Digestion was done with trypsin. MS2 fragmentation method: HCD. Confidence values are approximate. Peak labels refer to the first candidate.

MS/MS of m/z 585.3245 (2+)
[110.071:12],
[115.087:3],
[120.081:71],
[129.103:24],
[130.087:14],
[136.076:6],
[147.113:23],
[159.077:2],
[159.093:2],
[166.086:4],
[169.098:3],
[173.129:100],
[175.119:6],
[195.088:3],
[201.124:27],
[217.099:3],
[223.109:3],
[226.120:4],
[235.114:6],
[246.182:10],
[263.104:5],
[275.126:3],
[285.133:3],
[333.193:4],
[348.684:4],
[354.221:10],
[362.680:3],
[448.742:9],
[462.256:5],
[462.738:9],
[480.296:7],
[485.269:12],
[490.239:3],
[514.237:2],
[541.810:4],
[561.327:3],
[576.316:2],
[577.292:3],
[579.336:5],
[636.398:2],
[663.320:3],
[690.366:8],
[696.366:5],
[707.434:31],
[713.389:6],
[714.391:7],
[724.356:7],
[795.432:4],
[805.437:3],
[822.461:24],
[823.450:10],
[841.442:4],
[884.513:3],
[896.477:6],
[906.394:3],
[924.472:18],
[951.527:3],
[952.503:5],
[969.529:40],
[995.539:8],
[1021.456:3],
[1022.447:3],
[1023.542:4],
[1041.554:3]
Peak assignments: y1 at 147.113, y2 at 246.182, y4 at 480.296, y5 at 636.398, y6 at 707.434, y6^2 at 354.221, y7 at 822.461, y8 at 969.529, y8^2 at 485.269, y9^2 at 541.810, b2 at 201.124, b6 at 690.366, b8 at 924.472, b8^2 at 462.738, b9 at 1023.542, y1-H2O at 129.103, y1-NH3 at 130.087, y7-NH3 at 805.437, y8-H2O at 951.527, y8-NH3 at 952.503, a2 at 173.129, a8 at 896.477, a9 at 995.539, precursor-H2O^2 at 576.316, int FD at 263.104, int ARPH at 462.256, int FDAR at 490.239, imm. H at 110.071, imm. F at 120.081
Peptide call: SLFDARPHVK
Assignment confidence: 99%
Modifications: none
Theoretical neutral mass: 1168.6353 Da
Mass error: -0.7 ppm
Share of listed intensity explained: 77%
Cleavages seen: 8 of 9
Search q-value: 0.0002
Neutral mass: 1168.634 Da